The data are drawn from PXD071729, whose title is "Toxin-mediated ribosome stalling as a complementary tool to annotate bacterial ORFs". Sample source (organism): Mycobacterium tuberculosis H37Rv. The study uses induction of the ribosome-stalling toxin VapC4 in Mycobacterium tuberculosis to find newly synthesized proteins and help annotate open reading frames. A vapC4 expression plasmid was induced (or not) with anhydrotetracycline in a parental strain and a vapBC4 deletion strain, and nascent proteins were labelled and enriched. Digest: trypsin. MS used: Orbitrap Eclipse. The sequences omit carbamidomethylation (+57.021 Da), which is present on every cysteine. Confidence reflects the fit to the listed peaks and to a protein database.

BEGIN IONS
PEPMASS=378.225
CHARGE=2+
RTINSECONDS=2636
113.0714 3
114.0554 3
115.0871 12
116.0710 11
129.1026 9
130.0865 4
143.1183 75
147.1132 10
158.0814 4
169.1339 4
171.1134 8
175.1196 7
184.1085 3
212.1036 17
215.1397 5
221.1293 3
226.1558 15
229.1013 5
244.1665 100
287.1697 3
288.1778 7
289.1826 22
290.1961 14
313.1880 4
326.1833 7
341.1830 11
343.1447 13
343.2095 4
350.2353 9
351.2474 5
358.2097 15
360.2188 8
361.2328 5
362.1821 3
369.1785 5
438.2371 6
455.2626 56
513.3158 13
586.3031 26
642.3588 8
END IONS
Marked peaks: y1 (175.12) | a2 (215.14) | y3-NH3 (326.18) | y3 (343.21) | y5 (513.32) | y6 (642.36)
Best match: IEGLPAR
Chance of being right: 90%
Elemental formula: C33H58N10O10 | Bonds covered: 4 of 6 | From protein: Cyclase (Rv3076, I6X666) | Position in protein: 85-91 | Species: Mycobacterium tuberculosis | Residues the ladder does not order: G3-L4, P5-A6